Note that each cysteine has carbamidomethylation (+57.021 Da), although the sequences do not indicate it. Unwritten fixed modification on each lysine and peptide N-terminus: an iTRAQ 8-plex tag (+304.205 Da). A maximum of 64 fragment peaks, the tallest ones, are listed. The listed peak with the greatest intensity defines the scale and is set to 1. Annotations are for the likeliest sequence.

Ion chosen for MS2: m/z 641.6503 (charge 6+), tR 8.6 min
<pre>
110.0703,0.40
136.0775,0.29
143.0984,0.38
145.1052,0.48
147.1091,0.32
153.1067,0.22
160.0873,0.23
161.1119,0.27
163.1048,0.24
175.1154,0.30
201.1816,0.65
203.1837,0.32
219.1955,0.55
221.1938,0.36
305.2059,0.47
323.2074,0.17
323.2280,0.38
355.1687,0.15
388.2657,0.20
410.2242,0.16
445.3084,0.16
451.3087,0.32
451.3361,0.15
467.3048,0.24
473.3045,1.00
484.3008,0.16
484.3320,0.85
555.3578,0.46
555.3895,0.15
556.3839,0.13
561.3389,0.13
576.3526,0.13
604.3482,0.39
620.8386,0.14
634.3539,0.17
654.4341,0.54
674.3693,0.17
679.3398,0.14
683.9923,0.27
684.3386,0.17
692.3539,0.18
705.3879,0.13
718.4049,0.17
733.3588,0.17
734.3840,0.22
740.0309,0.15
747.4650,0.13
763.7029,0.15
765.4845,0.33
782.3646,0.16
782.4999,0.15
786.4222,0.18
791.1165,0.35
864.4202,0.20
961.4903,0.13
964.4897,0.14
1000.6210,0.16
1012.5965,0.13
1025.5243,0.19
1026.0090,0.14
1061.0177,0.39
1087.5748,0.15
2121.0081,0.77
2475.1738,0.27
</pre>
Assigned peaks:
  484.3320 y4
  555.3578 y5
  654.4341 y6
  782.4999 y7
  1025.5243 b12 2+
  1061.0177 b13 2+
  740.0309 b14 3+
  2475.1738 b17
  467.3048 y4-NH3
  110.0703 immonium H
Top hit: SN(deam)TEAEHRKEEEAPAGEDEDTGAQVAPIVR (prob. 0.55)
Neutral mass: 3843.858 Da

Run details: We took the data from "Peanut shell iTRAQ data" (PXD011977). The sample analysed here came from Arachis hypogaea. Experimental condition: run type: fraction series; material: shell; extract: high-pH reversed-phase peptide fraction; itraq channels: mixed treatment conditions. Digestion enzyme: trypsin. MS used: TripleTOF 5600.